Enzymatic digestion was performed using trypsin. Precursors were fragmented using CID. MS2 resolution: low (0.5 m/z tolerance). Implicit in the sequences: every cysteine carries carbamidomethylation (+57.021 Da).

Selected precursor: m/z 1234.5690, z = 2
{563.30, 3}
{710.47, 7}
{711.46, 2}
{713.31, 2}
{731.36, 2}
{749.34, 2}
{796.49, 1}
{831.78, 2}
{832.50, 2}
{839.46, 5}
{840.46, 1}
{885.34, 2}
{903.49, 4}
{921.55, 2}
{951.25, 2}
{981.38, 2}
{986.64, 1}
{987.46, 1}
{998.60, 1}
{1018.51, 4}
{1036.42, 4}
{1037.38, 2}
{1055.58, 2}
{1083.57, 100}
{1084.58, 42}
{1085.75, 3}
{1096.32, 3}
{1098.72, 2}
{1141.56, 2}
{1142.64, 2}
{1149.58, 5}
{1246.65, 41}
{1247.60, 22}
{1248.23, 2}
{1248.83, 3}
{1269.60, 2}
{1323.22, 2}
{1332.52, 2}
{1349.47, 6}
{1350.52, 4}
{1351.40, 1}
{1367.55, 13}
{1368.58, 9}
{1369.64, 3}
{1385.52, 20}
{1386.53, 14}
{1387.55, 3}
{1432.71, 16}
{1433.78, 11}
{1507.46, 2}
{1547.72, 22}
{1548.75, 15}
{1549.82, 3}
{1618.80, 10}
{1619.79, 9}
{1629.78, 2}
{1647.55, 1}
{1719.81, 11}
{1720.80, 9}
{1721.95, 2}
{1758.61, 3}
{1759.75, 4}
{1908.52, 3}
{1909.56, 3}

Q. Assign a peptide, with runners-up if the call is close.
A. AVTSSDGMTADWYPFEFQFLR
Confidence: 99%
Also possible: none

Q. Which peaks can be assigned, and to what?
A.
563.30	y4
710.47	y5
711.46	y5 13C
749.34	b8
832.50	b9-H2O
839.46	y6
840.46	y6 13C
903.49	b10-H2O
921.55	b10
1018.51	b11-H2O
1036.42	b11
1037.38	b11 13C
1083.57	y8
1084.58	y8 13C
1149.58	y19^2
1246.65	y9
1247.60	y9 13C
1367.55	b13-H2O
1368.58	b13-H2O 13C
1385.52	b13
1386.53	b13 13C
1432.71	y10
1433.78	y10 13C
1547.72	y11
1548.75	y11 13C
1618.80	y12
1619.79	y12 13C
1719.81	y13
1720.80	y13 13C
1758.61	b16
1759.75	b16 13C

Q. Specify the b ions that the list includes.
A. b8, b10, b11, b13 and b16.

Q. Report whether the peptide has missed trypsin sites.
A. Missed sites: 0.

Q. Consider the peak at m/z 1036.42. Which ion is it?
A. The m/z 1036.42 peak is b11, meaning the first 11 residues (AVTSSDGMTAD), charge 1+.

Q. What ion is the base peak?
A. At m/z 1083.57 the ion is y8, which denotes the last 8 residues (PFEFQFLR), charge 1+.